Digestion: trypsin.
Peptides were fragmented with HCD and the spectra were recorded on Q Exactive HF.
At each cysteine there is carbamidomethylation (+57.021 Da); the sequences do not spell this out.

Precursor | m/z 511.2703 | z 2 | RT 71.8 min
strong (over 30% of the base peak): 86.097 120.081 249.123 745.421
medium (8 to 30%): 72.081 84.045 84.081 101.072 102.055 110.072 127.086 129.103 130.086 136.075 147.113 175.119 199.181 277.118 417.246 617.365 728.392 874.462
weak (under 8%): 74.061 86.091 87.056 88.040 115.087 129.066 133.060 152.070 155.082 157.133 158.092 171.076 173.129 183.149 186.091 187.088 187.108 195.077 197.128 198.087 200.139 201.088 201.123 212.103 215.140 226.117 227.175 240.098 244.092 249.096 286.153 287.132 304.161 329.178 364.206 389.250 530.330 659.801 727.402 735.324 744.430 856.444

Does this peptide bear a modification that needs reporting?
Modifications to report: none.

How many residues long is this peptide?
8 residues.

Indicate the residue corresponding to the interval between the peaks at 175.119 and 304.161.
The residue matching the gap of 129.042 is glutamate (E), residue mass 129.043.

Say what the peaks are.
Imm-E-H2O at 84.05; Imm-L/I at 86.10; Imm-Q at 101.07; Imm-E at 102.06; Imm-F at 120.08; y1-NH3 at 158.09; int. SL-CO at 173.13; y1 at 175.12; int. LL-CO at 199.18; int. SL at 201.12; int. LL at 227.18; a2 at 249.12; b2 at 277.12; y2-H2O at 286.15; y2-NH3 at 287.13; y2 at 304.16; y6-H2O^2 at 364.21; y3 at 417.25; y4 at 530.33; y5 at 617.37; y6-NH3 at 728.39; y6 at 745.42; y7 at 874.46

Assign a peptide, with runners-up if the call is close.
FEQSLLER [99%]

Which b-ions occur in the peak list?
b2.

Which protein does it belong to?
Large ribosomal subunit protein bL28m (mrpl-28, O76606, Caenorhabditis elegans), residues 257 to 264.

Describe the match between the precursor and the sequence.
The calculated m/z equals 511.2693; accordingly, the error equals +2.0 ppm.

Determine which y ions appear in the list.
y1, y2, y3, y4, y5, y6 and y7.